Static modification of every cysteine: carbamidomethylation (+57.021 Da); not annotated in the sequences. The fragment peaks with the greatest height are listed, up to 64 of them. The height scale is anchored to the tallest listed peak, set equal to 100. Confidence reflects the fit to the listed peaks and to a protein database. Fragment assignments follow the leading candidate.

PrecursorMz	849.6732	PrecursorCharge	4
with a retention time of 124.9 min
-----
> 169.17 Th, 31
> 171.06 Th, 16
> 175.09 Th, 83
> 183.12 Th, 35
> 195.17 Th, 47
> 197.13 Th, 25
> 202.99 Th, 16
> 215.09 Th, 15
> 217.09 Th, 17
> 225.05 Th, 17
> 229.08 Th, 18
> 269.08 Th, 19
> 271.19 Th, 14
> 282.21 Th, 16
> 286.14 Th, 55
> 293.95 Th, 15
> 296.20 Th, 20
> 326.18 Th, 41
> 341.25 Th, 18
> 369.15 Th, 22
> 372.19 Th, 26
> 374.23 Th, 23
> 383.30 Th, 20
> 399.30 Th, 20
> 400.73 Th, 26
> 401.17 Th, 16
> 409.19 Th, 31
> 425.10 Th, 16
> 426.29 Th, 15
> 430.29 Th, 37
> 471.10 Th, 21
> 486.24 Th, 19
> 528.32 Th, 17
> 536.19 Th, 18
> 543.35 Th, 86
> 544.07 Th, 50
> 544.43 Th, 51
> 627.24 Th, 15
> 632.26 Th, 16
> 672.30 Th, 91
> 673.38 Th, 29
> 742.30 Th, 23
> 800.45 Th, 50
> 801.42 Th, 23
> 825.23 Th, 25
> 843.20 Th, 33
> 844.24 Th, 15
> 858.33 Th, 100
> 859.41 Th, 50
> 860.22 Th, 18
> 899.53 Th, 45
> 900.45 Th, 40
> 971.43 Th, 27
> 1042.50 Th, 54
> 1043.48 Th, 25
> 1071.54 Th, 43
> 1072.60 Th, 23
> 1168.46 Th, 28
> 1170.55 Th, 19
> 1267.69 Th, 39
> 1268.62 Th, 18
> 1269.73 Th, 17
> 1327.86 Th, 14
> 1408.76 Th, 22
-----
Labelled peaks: 175.09: y1 +R, 430.29: y4 +AAI, 543.35: y5 +L, 672.30: y6 +E, 800.45: y7 +K, 400.73: y7++, 899.53: y8 +V, 1071.54: y10 +GD, 536.19: y10++, 1170.55: y11 +V, 1267.69: y12 +P, 1327.86: y25++, 202.99: b2 +MA, 471.10: b4 +MH, 627.24: b6 +GV, 742.30: b7 +D, 843.20: b8 +T, 1168.46: b11 +PID, 971.43: b18++, 271.19: y2-NH3, 341.25: y3-H2O, 825.23: b8-H2O, 673.38: y6 iso1, 801.42: y7 iso1, 844.24: b8 iso1, 1072.60: y10 iso1, 1268.62: y12 iso1
Matches:
  MAMHGVDTPIDYLNSHGTSTPVGDVKELAAIR 99%
Calculated monoisotopic mass: 3394.6650 Da
Precursor mass error: -0.4 ppm
Bonds covered: 16 of 31
Protein match: 3-oxoacyl-[acyl-carrier-protein] synthase 1 (fabB, P0A953)
Position in protein: 283-314
Organism: Escherichia coli
Measured neutral mass: 3394.664 Da

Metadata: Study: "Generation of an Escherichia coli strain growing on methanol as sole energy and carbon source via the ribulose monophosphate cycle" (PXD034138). Biological source: Escherichia coli. Sample details: material: cells. Digestion enzyme: trypsin. Measured on Orbitrap Fusion Lumos. Fragments were measured at unit resolution, so match them within 0.5 m/z.